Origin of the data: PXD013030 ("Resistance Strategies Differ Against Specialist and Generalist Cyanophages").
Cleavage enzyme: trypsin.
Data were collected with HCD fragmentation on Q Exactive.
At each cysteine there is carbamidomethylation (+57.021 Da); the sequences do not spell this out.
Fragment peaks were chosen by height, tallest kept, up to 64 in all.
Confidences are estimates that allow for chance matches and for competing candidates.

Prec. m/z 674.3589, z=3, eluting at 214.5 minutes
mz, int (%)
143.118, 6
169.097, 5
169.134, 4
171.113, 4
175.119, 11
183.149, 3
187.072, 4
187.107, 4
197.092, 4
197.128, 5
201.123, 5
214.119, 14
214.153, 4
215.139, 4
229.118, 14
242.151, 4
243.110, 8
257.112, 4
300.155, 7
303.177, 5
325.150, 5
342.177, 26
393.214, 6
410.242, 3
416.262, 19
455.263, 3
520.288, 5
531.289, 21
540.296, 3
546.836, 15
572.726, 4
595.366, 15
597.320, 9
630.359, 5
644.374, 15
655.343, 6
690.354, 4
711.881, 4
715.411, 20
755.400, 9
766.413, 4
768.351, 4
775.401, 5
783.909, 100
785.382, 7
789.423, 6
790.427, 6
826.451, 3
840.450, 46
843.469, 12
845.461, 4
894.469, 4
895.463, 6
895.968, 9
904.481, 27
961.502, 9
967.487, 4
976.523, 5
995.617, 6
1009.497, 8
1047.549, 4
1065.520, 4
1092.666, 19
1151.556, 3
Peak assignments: y15^2 783.909, y16^2 840.450, y17^2 904.481, b3 342.177, y5 531.289, y7 715.411, y4 416.262, y6 644.374, b2 214.119, int. ID 229.118, y8 843.469, y1 175.119, y18^2 961.502, y14^2 755.400, y17-NH3^2 895.968, int. NQ 243.110, int. AID 300.155, y12^2 655.343, int. IG-CO 143.118, b3-NH3 325.150, int. SL 201.123, y3 303.177, int. LT-H2O 197.128, y15-NH3^2 775.401, b2-NH3 197.092, int. QI-CO 214.153, b10 1065.520, y13^2 711.881, int. QI 242.151, int. LT 215.139, int. IG 171.113, b4 455.263
Sequences that fit: {"VNQIGSLTETLQAIDLAGR and a sodium ion in place of a proton (+21.982 Da), position not fixed by the fragments": "90%"}
Observed mass: 2020.055 Da